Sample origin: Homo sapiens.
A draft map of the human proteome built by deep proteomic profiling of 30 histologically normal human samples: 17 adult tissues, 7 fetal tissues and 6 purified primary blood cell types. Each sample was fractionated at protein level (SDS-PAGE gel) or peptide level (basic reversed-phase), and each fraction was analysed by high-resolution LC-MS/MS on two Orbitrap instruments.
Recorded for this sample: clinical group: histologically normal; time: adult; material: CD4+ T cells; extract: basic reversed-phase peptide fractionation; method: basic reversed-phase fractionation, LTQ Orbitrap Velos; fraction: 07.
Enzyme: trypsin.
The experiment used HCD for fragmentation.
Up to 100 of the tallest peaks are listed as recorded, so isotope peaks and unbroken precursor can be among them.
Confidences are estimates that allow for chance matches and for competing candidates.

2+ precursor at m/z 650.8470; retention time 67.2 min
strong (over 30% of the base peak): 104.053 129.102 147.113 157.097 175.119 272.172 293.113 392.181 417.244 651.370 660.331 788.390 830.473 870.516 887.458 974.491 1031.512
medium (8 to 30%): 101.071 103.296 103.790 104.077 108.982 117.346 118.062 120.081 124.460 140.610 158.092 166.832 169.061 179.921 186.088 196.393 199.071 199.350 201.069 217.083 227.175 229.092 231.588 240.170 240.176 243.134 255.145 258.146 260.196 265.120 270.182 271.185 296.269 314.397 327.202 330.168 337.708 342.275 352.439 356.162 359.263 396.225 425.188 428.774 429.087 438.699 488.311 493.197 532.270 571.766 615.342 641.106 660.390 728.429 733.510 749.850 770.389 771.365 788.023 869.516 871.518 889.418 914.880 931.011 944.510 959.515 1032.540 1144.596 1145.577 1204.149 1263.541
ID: [Carbamyl]-LLGSVQQDLER
Match confidence: secure
Calculated monoisotopic mass: 1299.6783 Da
Mass error: +0.9 ppm
Explained intensity: 35%
Bond coverage: 9 of 10
Protein: Pre-B-cell leukemia transcription factor-interacting protein 1 (PBXIP1, Q96AQ6)
Residues: 404-414
Taxon: Homo sapiens
Observed mass: 1299.679 Da
Order not shown by the fragments: L9-E10
Annotation: 175.119 -> y1, 417.244 -> y3, 532.270 -> y4, 660.331 -> y5, 788.390 -> y6, 887.458 -> y7, 974.491 -> y8, 1031.512 -> y9, 1144.596 -> y10, 157.097 -> b1, 270.182 -> b2, 327.202 -> b3, 158.092 -> y1-NH3, 771.365 -> y6-NH3, 396.225 -> b4-H2O, 129.102 -> a1, 258.146 -> internal LGS, 101.071 -> imm Q